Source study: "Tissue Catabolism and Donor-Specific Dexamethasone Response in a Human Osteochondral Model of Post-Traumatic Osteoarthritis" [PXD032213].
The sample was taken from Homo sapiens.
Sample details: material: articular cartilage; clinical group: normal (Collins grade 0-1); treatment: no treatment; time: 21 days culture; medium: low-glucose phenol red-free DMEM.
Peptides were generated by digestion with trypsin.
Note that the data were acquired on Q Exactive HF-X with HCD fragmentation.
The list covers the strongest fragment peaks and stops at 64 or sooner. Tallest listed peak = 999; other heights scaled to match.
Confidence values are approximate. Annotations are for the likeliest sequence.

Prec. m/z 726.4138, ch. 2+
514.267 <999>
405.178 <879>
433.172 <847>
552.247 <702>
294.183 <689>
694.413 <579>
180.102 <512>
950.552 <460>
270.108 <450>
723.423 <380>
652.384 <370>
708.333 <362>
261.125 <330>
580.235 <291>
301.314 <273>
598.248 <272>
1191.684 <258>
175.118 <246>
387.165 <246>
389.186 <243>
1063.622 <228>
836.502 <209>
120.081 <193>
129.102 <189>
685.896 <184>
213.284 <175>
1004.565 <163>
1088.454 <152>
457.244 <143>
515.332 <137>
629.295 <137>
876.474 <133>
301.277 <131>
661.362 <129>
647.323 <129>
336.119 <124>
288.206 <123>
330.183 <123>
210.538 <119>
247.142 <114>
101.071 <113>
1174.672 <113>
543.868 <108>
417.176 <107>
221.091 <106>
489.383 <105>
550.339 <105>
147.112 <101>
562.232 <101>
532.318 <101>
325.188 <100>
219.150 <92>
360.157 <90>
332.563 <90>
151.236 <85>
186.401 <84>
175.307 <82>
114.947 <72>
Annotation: y1 +R 175.118; y2 +L 288.206; y4 +NI 515.332; y5 +H 652.384; y6 +A 723.423; y7 +L 836.502; y8 +N 950.552; y9 +L 1063.622; y9(2+) 532.318; y10 +Q 1191.684; b2 +LM[Oxidation] 261.125; b3 +Q 389.186; y10-17 1174.672; y11-17(2+) 661.362; b3-64 325.188; parent-64(2+) 694.413; Imm-Q 101.071
Likeliest peptide: LM[Oxidation]QLNLAHNILR 99%
Monoisotopic mass: 1450.8079 Da; Precursor mass error: +3.6 ppm; Share of listed intensity explained: 29%; Species: Homo sapiens; Precursor neutral mass: 1450.813 Da; Peptide ends: one end was not made by the enzyme; Residues the ladder does not order: L1-M2, N9-I10